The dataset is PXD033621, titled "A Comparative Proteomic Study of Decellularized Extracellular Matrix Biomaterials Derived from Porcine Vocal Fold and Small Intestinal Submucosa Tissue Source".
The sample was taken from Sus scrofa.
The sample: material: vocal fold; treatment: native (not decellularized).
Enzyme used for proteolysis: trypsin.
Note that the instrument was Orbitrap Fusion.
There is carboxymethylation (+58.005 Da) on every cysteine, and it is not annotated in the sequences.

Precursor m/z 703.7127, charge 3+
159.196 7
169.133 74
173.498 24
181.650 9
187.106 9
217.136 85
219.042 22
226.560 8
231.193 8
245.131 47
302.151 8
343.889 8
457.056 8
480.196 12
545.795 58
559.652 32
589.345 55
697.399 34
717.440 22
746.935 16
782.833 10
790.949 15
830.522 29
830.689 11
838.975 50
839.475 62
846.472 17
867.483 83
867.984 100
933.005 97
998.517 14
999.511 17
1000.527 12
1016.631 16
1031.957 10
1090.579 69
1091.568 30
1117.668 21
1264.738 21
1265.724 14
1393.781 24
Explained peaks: 867.984 y16++ isotope | 933.005 y17++ | 217.136 a2 | 867.483 y16++ | 839.475 y15++ isotope | 589.345 y5 | 838.975 y15++ | 245.131 b2 | 697.399 y12++ | 830.522 y7 | 1393.781 y12 | 717.440 y6 | 1264.738 y11 | 1117.668 y10 | 1016.631 y9 | 746.935 y13++ | 998.517 y18++ | 187.106 SV internal
ID: LMMGPSVEFTSVLKPVFAR 99%
Modified residues: none | Formula: C97H157N23O25S2 | Calculated mass: 2108.1162 Da | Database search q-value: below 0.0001 | Precursor neutral mass: 2108.116 Da | Stretches of unproven order: P5-S6, S11-V12, P15-R19